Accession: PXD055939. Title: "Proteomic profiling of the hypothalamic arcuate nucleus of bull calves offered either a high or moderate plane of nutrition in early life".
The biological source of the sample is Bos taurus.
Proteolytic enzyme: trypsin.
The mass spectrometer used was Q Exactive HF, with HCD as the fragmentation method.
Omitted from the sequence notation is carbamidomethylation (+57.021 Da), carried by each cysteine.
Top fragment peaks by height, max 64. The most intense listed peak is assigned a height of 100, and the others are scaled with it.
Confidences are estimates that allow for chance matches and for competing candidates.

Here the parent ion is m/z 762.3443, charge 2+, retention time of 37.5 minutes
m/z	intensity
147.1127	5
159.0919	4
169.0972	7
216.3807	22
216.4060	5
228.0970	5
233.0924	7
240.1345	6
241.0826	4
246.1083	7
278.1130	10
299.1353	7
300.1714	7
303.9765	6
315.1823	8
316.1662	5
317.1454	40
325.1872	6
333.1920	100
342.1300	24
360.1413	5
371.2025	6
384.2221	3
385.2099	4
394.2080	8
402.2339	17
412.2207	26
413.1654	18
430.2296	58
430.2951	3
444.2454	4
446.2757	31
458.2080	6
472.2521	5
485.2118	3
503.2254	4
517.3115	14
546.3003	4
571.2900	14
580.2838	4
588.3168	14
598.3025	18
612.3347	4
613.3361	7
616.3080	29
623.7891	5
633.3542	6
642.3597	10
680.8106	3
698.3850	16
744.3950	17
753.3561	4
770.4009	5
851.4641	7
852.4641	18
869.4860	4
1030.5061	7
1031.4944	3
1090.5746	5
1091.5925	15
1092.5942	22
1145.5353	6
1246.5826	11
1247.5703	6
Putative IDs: {"YNTDCVQ[Deamidated]GLTHSK": "90%"}
Formula: C63H98N18O24S | Monoisotopic mass: 1522.6722 Da | Intensity explained: 11% | Backbone bonds with an ion: 8 of 12 | Protein: Sodium/potassium-transporting ATPase alpha-3 chain (atp1A3, Q8HYW6) | Protein positions: 44-56 | Stretches of unproven order: C5-Q7, G8-L9, H11-S12
Assignments:
- 147.11: y1
- 371.20: y3
- 472.25: y4
- 642.36: y6
- 1030.51: y9
- 1145.54: y10
- 1246.58: y11
- 623.79: y11^2
- 680.81: y12^2
- 278.11: b2
- 852.46: y8-H2O